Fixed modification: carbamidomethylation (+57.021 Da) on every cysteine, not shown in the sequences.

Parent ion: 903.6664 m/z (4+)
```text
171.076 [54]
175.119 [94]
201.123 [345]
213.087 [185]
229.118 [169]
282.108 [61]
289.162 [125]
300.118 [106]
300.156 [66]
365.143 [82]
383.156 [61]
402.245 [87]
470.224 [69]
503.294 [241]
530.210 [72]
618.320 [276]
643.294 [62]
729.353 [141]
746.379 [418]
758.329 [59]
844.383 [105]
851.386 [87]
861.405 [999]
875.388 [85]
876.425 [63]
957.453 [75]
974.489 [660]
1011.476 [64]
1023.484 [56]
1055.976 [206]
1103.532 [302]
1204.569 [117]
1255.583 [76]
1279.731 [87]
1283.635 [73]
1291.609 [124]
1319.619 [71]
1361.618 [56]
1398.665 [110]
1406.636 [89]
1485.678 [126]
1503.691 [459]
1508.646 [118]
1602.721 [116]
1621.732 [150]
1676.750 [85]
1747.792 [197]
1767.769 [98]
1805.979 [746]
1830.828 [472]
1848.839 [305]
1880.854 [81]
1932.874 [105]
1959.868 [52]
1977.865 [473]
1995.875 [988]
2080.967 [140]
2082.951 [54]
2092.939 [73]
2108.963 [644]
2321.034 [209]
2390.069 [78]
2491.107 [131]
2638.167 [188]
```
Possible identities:
  DIASTPHELYRN[+0.9840]DYATM[+15.9949]LPDSTEIDQDTINR (probable)
Molecular formula: C152H235N41O59S
Cleavages seen: 22 of 30
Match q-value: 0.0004
Order not fixed by the main ion series: D1-I2, S4-E8, L9-R11, D13-Y14
Peaks accounted for:
```text
171.076 [54] <none>
175.119 [94] <y1>
201.123 [345] <a2>
213.087 [185] <PD internal>
229.118 [169] <b2>
282.108 [61] <PDS-H2O internal>
289.162 [125] <y2>
300.118 [106] <PDS internal>
300.156 [66] <b3>
365.143 [82] <none>
383.156 [61] <none>
402.245 [87] <y3>
470.224 [69] <b5-H2O>
503.294 [241] <y4>
530.210 [72] <PDSTE internal>
618.320 [276] <y5>
643.294 [62] <PDSTEI internal>
729.353 [141] <y6-NH3>
746.379 [418] <y6>
758.329 [59] <none>
844.383 [105] <y7-NH3>
851.386 [87] <b8>
861.405 [999] <y7>
875.388 [85] <none>
876.425 [63] <none>
957.453 [75] <none>
974.489 [660] <y8>
1011.476 [64] <none>
1023.484 [56] <none>
1055.976 [206] <none>
1103.532 [302] <y9>
1204.569 [117] <y10>
1255.583 [76] <none>
1279.731 [87] <none>
1283.635 [73] <b11>
1291.609 [124] <y11>
1319.619 [71] <none>
1361.618 [56] <none>
1398.665 [110] <b12>
1406.636 [89] <y12>
1485.678 [126] <y13-H2O>
1503.691 [459] <y13>
1508.646 [118] <none>
1602.721 [116] <none>
1621.732 [150] <none>
1676.750 [85] <b14>
1747.792 [197] <b15>
1767.769 [98] <none>
1805.979 [746] <none>
1830.828 [472] <b16-H2O>
1848.839 [305] <b16>
1880.854 [81] <none>
1932.874 [105] <none>
1959.868 [52] <none>
1977.865 [473] <b17-H2O>
1995.875 [988] <b17>
2080.967 [140] <a18>
2082.951 [54] <none>
2092.939 [73] <none>
2108.963 [644] <b18>
2321.034 [209] <b20>
2390.069 [78] <b21-H2O>
2491.107 [131] <b22-H2O>
2638.167 [188] <b23>
```

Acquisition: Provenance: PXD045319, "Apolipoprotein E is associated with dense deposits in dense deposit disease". The analysed material came from Homo sapiens. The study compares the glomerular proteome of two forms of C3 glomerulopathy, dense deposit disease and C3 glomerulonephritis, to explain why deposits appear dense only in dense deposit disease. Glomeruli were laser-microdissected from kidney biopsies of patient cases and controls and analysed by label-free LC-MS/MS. The sample: material: laser-microdissected glomeruli (FFPE kidney biopsy); clinical group: dense deposit disease. Enzyme: trypsin.